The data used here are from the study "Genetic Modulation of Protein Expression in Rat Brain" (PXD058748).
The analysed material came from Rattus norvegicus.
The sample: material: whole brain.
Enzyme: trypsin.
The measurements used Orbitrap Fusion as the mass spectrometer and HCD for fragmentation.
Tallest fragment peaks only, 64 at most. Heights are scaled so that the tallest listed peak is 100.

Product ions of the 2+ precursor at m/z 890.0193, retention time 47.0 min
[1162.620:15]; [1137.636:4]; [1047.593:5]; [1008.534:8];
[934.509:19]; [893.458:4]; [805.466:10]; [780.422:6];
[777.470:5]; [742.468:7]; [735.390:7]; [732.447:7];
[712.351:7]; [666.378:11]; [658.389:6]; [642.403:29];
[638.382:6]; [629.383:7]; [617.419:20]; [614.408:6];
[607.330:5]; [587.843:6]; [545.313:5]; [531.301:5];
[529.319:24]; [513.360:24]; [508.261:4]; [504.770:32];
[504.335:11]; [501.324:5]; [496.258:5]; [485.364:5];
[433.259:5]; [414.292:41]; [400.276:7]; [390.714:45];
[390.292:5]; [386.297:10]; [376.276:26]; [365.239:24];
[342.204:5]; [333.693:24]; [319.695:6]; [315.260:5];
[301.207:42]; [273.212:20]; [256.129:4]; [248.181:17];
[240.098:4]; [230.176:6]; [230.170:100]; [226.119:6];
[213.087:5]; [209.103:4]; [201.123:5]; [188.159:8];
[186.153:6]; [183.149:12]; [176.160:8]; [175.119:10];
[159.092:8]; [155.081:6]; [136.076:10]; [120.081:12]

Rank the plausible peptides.
(+229.16)-ALVEYEIDLQK(+229.16)
How sure: 99%

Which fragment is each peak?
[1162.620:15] b8; [1137.636:4] y7; [1047.593:5] b7; [1008.534:8] unassigned;
[934.509:19] b6; [893.458:4] unassigned; [805.466:10] b5; [780.422:6] unassigned;
[777.470:5] a5; [742.468:7] unassigned; [735.390:7] unassigned; [732.447:7] y4;
[712.351:7] unassigned; [666.378:11] unassigned; [658.389:6] unassigned; [642.403:29] b4;
[638.382:6] unassigned; [629.383:7] unassigned; [617.419:20] y3; [614.408:6] a4;
[607.330:5] unassigned; [587.843:6] unassigned; [545.313:5] unassigned; [531.301:5] unassigned;
[529.319:24] unassigned; [513.360:24] b3; [508.261:4] unassigned; [504.770:32] unassigned;
[504.335:11] y2; [501.324:5] unassigned; [496.258:5] unassigned; [485.364:5] a3;
[433.259:5] unassigned; [414.292:41] b2; [400.276:7] unassigned; [390.714:45] unassigned;
[390.292:5] unassigned; [386.297:10] a2; [376.276:26] y1; [365.239:24] unassigned;
[342.204:5] int LVE; [333.693:24] unassigned; [319.695:6] unassigned; [315.260:5] unassigned;
[301.207:42] b1; [273.212:20] a1; [256.129:4] unassigned; [248.181:17] unassigned;
[240.098:4] unassigned; [230.176:6] unassigned; [230.170:100] tag ion; [226.119:6] unassigned;
[213.087:5] unassigned; [209.103:4] unassigned; [201.123:5] unassigned; [188.159:8] unassigned;
[186.153:6] unassigned; [183.149:12] unassigned; [176.160:8] unassigned; [175.119:10] unassigned;
[159.092:8] unassigned; [155.081:6] unassigned; [136.076:10] imm. Y; [120.081:12] unassigned

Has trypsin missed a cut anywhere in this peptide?
There are none.